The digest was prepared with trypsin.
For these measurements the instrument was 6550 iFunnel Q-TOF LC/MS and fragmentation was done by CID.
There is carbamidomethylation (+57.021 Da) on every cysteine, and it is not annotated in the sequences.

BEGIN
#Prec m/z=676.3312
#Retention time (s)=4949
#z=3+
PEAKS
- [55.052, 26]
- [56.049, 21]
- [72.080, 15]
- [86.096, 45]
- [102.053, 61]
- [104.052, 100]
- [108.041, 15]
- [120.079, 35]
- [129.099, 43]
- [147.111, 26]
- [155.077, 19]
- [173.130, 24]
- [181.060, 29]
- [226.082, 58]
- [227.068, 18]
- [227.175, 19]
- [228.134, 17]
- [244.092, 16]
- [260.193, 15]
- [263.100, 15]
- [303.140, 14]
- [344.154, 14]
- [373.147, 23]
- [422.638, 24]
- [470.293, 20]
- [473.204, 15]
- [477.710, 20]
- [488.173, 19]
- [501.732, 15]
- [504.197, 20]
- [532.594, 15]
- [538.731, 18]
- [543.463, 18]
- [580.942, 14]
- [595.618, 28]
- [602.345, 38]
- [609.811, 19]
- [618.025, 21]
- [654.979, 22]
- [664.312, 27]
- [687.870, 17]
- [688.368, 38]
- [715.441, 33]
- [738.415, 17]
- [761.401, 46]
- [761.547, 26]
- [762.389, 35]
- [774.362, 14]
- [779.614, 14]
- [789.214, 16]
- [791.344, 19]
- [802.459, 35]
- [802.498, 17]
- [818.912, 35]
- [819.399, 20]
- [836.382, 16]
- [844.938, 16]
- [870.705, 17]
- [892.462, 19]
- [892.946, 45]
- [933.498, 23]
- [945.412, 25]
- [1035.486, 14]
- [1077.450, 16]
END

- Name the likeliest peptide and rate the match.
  {"ENFDFRPGMMSINLDLK": "99%"}

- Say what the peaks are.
  86.096 L/I immonium; 104.052 M immonium; 120.079 F immonium; 147.111 y1+; 226.082 b2-H2O+; 227.068 b2-NH3+; 228.134 int. IN; 244.092 b2+; 260.193 y2+; 263.100 int. FD; 373.147 b3-H2O+; 470.293 y4-H2O+; 488.173 b4-H2O+; 538.731 b9-H2O++; 602.345 y5+; 609.811 y11++; 687.870 y12++; 715.441 y6+; 761.401 y13++; 791.344 b6-H2O+; 802.459 y7+; 818.912 y14++; 892.462 y15++; 933.498 y8+; 945.412 b8-H2O+; 1077.450 b9-NH3+

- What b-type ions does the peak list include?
  b2.